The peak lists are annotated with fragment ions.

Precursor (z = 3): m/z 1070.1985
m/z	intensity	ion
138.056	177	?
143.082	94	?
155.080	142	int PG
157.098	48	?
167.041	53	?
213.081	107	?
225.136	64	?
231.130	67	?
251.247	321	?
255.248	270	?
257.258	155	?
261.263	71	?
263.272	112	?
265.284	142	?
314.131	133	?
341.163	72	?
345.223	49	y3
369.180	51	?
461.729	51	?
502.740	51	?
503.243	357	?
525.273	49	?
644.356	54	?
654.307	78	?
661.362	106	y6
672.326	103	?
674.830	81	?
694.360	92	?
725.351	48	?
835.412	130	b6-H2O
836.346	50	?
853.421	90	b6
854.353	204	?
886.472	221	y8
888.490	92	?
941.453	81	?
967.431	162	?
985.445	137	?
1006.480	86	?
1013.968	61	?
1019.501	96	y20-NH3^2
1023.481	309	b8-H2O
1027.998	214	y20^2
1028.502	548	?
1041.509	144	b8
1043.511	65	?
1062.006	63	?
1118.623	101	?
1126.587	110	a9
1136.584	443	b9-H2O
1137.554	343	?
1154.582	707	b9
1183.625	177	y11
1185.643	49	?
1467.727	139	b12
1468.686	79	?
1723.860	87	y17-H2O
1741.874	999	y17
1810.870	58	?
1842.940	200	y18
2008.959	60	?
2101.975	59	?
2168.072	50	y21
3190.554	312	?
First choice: [TMTpro]-STSDSASTLPDTPGTSDTLPSPQTNTLGR
Estimated confidence: 90%
Alternatives: none
Mods: a TMTpro tag on the N-terminus | Molecular formula: C126[13C]7H219N35[15N]2O54 | Calculated mass: 3207.5704 Da | Error: +1.0 ppm | Matched intensity: 44% | Cleavages seen: 9 of 28

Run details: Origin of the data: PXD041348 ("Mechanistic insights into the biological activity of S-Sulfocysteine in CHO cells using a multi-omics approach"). The specimen is from Cricetulus griseus. The sample: run type: fraction series; strain: CHO-K1 GS; material: cells; extract: tryptic peptides, high pH reversed-phase fraction; fraction: fraction 2. The enzyme used for digestion was trypsin. Measurements were performed with timsTOF Pro as the instrument.